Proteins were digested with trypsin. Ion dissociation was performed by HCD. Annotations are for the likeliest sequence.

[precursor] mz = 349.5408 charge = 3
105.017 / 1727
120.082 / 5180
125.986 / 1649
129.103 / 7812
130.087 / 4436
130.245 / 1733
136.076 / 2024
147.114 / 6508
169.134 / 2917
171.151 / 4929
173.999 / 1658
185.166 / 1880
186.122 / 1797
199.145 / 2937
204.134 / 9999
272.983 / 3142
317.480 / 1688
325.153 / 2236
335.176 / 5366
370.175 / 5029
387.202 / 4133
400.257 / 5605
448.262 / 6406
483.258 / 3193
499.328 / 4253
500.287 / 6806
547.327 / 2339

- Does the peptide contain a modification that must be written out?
  No, there is none to report.

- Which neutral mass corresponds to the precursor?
  1045.601 Da, calculated as (m/z − 1.00728) × 3.

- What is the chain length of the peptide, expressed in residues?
  10 amino acid residues.

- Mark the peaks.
  147.114 y1 +K; 204.134 y2 +G; 335.176 y3 +M; 448.262 y4 +L; 547.327 y5 +V; 186.122 b2 +KG; 387.202 b4 +SN; 500.287 b5 +L; 129.103 y1-H2O; 130.087 y1-NH3; 370.175 b4-NH3; 483.258 b5-NH3

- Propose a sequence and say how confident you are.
  KGSNLVLMGK
Certainty: 99%